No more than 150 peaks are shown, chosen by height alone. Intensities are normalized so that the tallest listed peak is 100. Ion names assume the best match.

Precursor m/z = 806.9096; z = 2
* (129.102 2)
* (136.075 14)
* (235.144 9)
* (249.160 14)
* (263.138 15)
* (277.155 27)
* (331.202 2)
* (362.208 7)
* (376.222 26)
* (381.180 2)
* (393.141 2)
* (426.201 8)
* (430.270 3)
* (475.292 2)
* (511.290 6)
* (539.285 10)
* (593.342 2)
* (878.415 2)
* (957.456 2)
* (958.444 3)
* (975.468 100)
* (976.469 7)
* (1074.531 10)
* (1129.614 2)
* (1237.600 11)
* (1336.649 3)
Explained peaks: 878.415 is y9, 975.468 is y10, 1074.531 is y11, 1237.600 is y12, 277.155 is b2, 376.222 is b3, 539.285 is b4, 957.456 is y10-18, 958.444 is y10-17, 249.160 is a2, 511.290 is a4, 235.144 is internal VY-28, 263.138 is internal VY, 362.208 is internal VYV, 475.292 is internal LVYV, 136.075 is immonium Y, 976.469 is y10 iso1
Top hit: YLVYVPGGSMNGISR, probability 0.90
Modified residues: none
Chemical formula: C72H113N19O21S
Monoisotopic mass: 1611.8079 Da
Mass error: -2.0 ppm
Bond coverage: 5 of 14
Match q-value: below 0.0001
Observed mass: 1611.805 Da
Order not shown by the fragments: Y1-L2, G7-R15

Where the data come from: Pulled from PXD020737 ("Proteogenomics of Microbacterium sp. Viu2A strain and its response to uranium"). Sample organism: Microbacterium sp. Conditions of this sample: strain: Viu2A. Proteins were digested with trypsin. These spectra were measured on Q Exactive HF.